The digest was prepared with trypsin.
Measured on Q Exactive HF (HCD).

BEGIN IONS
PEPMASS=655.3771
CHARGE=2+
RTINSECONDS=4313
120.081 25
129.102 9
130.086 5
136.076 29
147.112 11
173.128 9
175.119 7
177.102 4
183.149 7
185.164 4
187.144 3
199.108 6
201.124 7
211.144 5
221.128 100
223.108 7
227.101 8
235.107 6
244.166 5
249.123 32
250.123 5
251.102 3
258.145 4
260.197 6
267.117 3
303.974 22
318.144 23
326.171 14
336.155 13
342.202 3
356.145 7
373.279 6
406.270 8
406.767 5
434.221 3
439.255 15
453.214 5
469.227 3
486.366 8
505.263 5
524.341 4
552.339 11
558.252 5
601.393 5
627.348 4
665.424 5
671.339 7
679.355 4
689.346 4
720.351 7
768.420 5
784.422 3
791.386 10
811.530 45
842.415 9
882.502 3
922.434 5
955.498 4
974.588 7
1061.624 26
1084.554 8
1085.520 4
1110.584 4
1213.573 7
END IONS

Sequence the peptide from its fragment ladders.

With a charge of 2+, the precursor at m/z 655.3771 amounts to 1308.740 Da as a neutral molecule.

With water plus a proton (19.018) as the starting point, the y ladder from the C-terminus reads:
y1 147.112: +128.094 = K
y2 260.197: +113.085 = L/I
y3 373.279: +113.082 = L/I
y4 486.366: +113.087 = L/I
y5 601.393: +115.027 = D
y7 811.530: +210.137 = possibly L/I + P (order not shown)
y8 974.588: +163.058 = Y
y9 1061.624: +87.036 = S
Subtract the last y ion from the whole peptide (MH+): 248.12 = possibly F + T (order not shown)

b series, read from the N-terminus, beginning at a proton (1.007):
b2 249.123: +248.116 = possibly F + T (order not shown)
b3 336.155: +87.032 = S

Sequence with mass gaps: {248.116}SY{210.137}DLLLK. L stands for leucine or isoleucine, which have the same mass.

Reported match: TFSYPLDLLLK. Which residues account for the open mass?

TF accounts for the 248.116 gap (calc. 248.116).
PL accounts for the 210.137 gap (calc. 210.137).
The peptide's calculated mass is 1308.733 Da.

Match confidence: high
Peak assignments: 147.112 is y1, 260.197 is y2, 373.279 is y3, 486.366 is y4, 601.393 is y5, 811.530 is y7, 406.270 is y7^2, 974.588 is y8, 1061.624 is y9, 249.123 is b2, 336.155 is b3, 129.102 is y1-18, 130.086 is y1-17, 318.144 is b3-18, 221.128 is a2, 183.149 is int(PL-28), 211.144 is int(PL), 223.108 is int(SY-28), 235.107 is int(FS), 251.102 is int(SY), 326.171 is int(PLD), 342.202 is int(LDL), 439.255 is int(PLDL), 552.339 is int(PLDLL), 665.424 is int(PLDLLL), 120.081 is immonium F, 136.076 is immonium Y